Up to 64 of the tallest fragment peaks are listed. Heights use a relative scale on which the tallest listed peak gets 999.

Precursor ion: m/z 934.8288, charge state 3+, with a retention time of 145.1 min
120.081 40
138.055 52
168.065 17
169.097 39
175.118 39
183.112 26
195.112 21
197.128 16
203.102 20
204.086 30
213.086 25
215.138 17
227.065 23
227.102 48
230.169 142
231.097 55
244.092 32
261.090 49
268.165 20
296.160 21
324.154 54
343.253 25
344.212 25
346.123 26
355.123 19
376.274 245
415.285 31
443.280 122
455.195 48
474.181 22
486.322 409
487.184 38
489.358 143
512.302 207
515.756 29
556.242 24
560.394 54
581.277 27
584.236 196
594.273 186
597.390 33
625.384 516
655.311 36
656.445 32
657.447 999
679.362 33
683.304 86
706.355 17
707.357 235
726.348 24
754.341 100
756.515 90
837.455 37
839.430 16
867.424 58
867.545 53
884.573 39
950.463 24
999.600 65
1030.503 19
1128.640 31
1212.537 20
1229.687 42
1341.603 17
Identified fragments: y4 657.45 | y1 376.27 | b4 707.36 | internal PPEME 584.24 | b3 594.27 | y2 489.36 | tag ion 230.17 | b2 443.28 | y5 756.52 | internal PPEMEV 683.30 | y7 999.60 | internal TE 231.10 | y3 560.39 | internal PPE 324.15 | y6-NH3 867.55 | internal EM 261.09 | internal PPEM 455.20 | internal PE 227.10 | y9 1229.69 | y6 884.57 | internal PA 169.10 | internal PEME 487.18 | a4 679.36 | internal DQ 244.09 | y8 1128.64 | a2 415.29 | internal TED 346.12 | b1 344.21 | internal TE-H2O 213.09 | internal TEDQ 474.18 | internal PP 195.11 | internal VPA 268.17 | internal TE-CO 203.10 | b7 1030.50 | internal LT 215.14 | internal VP 197.13
Ranked matches:
#1 (+229.16)-NVC(+47.98)LPPEMEVALTEDQVPALK(+229.16)	strong, 90%
Mods: a TMT 6/10/11-plex tag on the N-terminus, trioxidation on C3 and a TMT 6/10/11-plex tag on K21
Calculated mass: 2801.4597 Da
Mass error: +1.7 ppm
Explained intensity: 64%
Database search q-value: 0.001
From protein: Microtubule-associated protein 4 (MAP4, P27816)
Protein positions: 533-553

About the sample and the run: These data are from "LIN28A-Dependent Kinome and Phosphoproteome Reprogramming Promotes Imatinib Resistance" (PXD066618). Organism: Homo sapiens. Experimental condition: material: cells; medium: IMDM with GlutaMAX and 10% fetal bovine serum; extract: pSer/pThr phosphopeptides (Ti4+-IMAC). Digestion enzyme: trypsin. Acquisition details: instrument Q Exactive Plus, fragmentation HCD.